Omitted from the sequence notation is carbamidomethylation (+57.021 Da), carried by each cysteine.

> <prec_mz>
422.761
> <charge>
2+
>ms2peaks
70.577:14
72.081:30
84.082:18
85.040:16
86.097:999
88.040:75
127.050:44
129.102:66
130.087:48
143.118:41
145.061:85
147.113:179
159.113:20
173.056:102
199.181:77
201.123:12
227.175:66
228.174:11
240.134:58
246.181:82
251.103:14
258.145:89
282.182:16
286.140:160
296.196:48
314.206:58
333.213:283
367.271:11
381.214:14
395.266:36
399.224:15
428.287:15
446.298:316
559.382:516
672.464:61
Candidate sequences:
#1 DGLLISVK: 0.99
Mods: none
Elemental formula: C38H69N9O12
Theoretical neutral mass: 843.5066 Da
Matched intensity: 92%
Source protein: T9SS sorting signal type C domain-containing protein (SAMN05444388_1341, A0A1M5WDX0)
Observed mass: 843.507 Da
Order not fixed by the main ion series: D1-G2
Assigned peaks:
72.08 → V immonium
84.08 → K-NH3 immonium
86.10 → L/I immonium
88.04 → a1
129.10 → y1-H2O
130.09 → y1-NH3
145.06 → a2
147.11 → y1
173.06 → b2
199.18 → LL-CO internal
201.12 → IS internal
227.18 → LL internal
246.18 → y2
258.15 → a3
286.14 → b3
296.20 → LIS-H2O internal
314.21 → LIS internal
333.21 → y3
381.21 → b4-H2O
399.22 → b4
428.29 → y4-H2O
446.30 → y4
559.38 → y5
672.46 → y6

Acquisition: This sample is of Flavobacterium johnsoniae origin. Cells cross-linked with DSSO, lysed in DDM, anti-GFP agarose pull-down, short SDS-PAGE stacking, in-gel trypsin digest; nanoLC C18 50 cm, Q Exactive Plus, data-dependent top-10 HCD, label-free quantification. Conditions of this sample: strain: CJ1827 (streptomycin-resistant derivative of ATCC 17061); material: cell lysate; medium: Casitone Yeast Extract (CYE); extract: anti-GFP co-immunoprecipitation after DSSO cross-linking. The proteins had been digested by trypsin. The mass spectrometer used for acquisition was Q Exactive Plus. Fragment m/z values are singly charged equivalents where a charge could be assigned, and as recorded otherwise.